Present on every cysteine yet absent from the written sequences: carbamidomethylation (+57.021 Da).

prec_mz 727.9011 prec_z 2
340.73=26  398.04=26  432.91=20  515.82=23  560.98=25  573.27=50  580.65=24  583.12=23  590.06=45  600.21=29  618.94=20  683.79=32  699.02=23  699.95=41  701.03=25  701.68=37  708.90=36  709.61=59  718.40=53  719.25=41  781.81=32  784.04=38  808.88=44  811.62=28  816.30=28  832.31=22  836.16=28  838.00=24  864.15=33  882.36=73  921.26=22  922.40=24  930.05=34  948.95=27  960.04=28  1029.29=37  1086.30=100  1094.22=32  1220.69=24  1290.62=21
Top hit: LAALGFYETQTIK
Confidence: 99%
PTMs: none
Monoisotopic mass: 1453.7817 Da
Intensity explained: 34%
Backbone bonds with an ion: 6 of 12
Source protein: Phenylalanine--tRNA ligase beta subunit (pheT, B2UP38)
Residues the ladder does not order: L1-A3, Y7-E8, T9-Q10, T11-K13
Identified fragments:
340.73=26(?)  398.04=26(a5)  432.91=20(?)  515.82=23(?)  560.98=25(?)  573.27=50(b6)  580.65=24(?)  583.12=23(?)  590.06=45(y5)  600.21=29(y10^2+)  618.94=20(?)  683.79=32(?)  699.02=23(?)  699.95=41(?)  701.03=25(?)  701.68=37(?)  708.90=36(?)  709.61=59(?)  718.40=53(p-H2O^2+)  719.25=41(?)  781.81=32(?)  784.04=38(?)  808.88=44(?)  811.62=28(?)  816.30=28(?)  832.31=22(?)  836.16=28(?)  838.00=24(?)  864.15=33(?)  882.36=73(y7)  921.26=22(?)  922.40=24(?)  930.05=34(?)  948.95=27(?)  960.04=28(?)  1029.29=37(y8)  1086.30=100(y9)  1094.22=32(b10)  1220.69=24(?)  1290.62=21(b12-H2O)

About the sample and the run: The sample was obtained from Akkermansia muciniphila ATCC BAA-835. Cell pellets lysed in SDS/DTT buffer by sonication; 40 µg protein run on a Bis-Tris gel, each lane cut into 3 slices, in-gel trypsin digestion; nLC-MS/MS on LTQ-Orbitrap XL, MaxQuant label-free quantification. Experimental condition: strain: Muc T (ATCC BAA-835); material: cells; genotype: wild type; medium: basal medium with 0.5% purified mucin; time: 15 h. Cleaved with trypsin. The spectra were recorded with CID fragmentation. Expect fragment mass errors of up to 0.5 m/z.